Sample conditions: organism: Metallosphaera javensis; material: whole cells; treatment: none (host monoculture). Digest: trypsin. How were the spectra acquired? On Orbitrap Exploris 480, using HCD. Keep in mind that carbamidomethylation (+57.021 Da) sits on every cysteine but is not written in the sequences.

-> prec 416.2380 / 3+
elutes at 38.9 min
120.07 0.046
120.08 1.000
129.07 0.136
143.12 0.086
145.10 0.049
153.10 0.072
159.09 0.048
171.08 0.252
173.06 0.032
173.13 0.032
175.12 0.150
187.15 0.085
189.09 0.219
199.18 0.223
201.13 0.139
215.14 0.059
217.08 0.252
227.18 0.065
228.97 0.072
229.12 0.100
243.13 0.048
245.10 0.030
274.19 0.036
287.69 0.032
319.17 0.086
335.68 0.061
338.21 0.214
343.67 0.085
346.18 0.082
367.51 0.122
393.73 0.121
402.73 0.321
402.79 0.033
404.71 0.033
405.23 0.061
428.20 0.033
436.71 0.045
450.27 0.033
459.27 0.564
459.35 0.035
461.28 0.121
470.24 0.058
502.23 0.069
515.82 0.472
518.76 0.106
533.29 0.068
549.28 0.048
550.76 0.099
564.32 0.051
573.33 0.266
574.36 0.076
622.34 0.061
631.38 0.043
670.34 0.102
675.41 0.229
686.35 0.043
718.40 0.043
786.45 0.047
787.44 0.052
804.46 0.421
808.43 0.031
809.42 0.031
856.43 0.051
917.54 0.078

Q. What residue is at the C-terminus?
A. R = arginine.

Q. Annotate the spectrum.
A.
  175.12 y1
  319.17 y3
  461.28 y4
  574.36 y5
  287.69 y5++
  675.41 y6
  338.21 y6++
  804.46 y7
  402.73 y7++
  917.54 y8
  459.27 y8++
  515.82 y9++
  573.33 y10++
  217.08 b2
  786.45 y7-H2O
  787.44 y7-NH3
  393.73 y7-H2O++
  450.27 y8-H2O++
  564.32 y10-H2O++
  189.09 a2
  187.15 internal TL-CO
  199.18 internal LI-CO
  201.13 internal DL-CO
  215.14 internal TL
  227.18 internal LI
  229.12 internal DL
  243.13 internal IE

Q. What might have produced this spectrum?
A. TDLIETLK[+14.0157]SGR
Certainty: high

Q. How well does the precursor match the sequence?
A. Computed m/z 416.2382, giving -0.6 ppm error.